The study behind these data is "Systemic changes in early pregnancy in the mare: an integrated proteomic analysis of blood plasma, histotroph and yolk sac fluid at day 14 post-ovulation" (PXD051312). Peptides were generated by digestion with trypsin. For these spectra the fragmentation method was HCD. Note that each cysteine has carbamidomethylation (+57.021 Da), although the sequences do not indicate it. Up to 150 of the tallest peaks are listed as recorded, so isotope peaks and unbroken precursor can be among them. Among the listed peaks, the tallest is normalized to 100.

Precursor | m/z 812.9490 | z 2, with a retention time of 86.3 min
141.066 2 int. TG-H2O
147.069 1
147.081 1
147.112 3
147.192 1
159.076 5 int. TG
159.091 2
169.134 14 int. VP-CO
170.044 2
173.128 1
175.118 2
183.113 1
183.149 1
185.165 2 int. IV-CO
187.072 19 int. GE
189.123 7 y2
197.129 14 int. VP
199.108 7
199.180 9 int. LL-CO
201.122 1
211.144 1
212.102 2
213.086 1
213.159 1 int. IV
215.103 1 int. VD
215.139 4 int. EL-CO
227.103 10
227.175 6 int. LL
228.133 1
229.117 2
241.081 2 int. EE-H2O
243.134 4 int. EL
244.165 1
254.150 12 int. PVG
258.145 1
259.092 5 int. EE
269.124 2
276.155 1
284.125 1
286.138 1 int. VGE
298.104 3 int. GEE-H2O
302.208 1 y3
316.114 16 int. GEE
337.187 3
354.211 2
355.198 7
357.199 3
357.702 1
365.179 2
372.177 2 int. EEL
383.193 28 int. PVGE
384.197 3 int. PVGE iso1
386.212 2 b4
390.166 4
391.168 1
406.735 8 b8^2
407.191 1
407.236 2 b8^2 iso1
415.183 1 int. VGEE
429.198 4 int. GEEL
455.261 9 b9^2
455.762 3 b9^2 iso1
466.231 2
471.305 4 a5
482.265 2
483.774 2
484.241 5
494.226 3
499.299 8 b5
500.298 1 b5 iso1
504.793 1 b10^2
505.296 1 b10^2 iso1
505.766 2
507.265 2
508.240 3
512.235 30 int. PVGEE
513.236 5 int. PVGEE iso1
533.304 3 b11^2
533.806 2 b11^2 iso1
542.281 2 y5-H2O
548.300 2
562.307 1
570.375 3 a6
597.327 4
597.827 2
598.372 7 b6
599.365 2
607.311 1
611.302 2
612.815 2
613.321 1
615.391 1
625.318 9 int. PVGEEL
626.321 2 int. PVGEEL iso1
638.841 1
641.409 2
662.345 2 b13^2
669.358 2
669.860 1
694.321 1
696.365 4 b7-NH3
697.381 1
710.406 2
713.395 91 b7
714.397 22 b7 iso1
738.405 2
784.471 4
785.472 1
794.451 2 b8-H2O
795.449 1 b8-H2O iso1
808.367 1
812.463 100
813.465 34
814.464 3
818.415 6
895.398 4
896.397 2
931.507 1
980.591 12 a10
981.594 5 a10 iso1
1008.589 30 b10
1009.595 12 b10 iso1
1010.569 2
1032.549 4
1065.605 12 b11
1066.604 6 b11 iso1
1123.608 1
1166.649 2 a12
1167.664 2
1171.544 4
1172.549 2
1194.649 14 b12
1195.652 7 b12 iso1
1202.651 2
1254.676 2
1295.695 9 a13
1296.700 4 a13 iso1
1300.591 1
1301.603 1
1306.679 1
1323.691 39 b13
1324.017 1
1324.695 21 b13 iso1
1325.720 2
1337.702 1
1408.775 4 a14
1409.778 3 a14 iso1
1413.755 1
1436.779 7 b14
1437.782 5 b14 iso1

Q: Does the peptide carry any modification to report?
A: None.

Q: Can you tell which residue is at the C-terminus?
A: G (glycine).

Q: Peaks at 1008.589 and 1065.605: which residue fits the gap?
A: Taking the difference yields 57.016, in agreement with glycine (G), residue mass 57.021.

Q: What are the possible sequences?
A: RTGAIVDVPVGEELLG 99%

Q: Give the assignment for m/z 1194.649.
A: At m/z 1194.649 the ion is b12, which denotes the first 12 residues (RTGAIVDVPVGE), charge 1+.